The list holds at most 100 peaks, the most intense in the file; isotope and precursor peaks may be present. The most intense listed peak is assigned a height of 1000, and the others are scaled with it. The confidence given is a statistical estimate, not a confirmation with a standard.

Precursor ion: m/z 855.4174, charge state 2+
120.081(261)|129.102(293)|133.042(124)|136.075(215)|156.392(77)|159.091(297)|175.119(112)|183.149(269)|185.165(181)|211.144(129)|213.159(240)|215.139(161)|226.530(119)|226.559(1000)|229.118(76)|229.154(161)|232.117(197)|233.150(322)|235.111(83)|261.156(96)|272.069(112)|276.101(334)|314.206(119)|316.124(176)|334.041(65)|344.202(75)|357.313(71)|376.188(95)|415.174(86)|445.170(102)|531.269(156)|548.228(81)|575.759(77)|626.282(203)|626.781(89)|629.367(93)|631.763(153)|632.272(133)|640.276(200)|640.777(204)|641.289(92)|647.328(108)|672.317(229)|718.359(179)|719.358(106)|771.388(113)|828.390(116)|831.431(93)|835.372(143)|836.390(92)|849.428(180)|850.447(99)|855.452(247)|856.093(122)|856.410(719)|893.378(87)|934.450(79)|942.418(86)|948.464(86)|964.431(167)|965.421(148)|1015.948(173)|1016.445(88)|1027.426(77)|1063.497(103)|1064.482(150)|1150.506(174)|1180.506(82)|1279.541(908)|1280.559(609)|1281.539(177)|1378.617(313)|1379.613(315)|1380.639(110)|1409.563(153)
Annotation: 136.075 [imm Y], 159.091 [imm W], 215.139 [y2-H2O], 233.150 [y2], 314.206 [y3-H2O], 316.124 [b2], 445.170 [b3], 575.759 [b9++], 631.763 [b10-NH3++], 640.276 [b10++], 640.777 [b10++ iso1], 849.428 [b6], 964.431 [b7], 1150.506 [b9], 1279.541 [b10], 1378.617 [b11], 1379.613 [b11 iso1]
Top candidate: WEEYKLDDAEVVIT
ID confidence: near certain, 99%
Molecular formula: C78H116N16O27
Calculated monoisotopic mass: 1708.8196 Da
Intensity explained: 30%
Cleavages seen: 8 of 13
Neutral mass: 1708.820 Da
Order not shown by the fragments: W1-E2, Y4-L6, D8-A9, I13-T14

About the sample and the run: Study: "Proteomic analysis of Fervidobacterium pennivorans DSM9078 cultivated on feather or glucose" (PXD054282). Biological source: Fervidobacterium pennivorans DSM 9078. Recorded for this sample: strain: DSM 9078; genome: CP003260. Protease: trypsin. Measurements were performed with Orbitrap Exploris 480 as the instrument.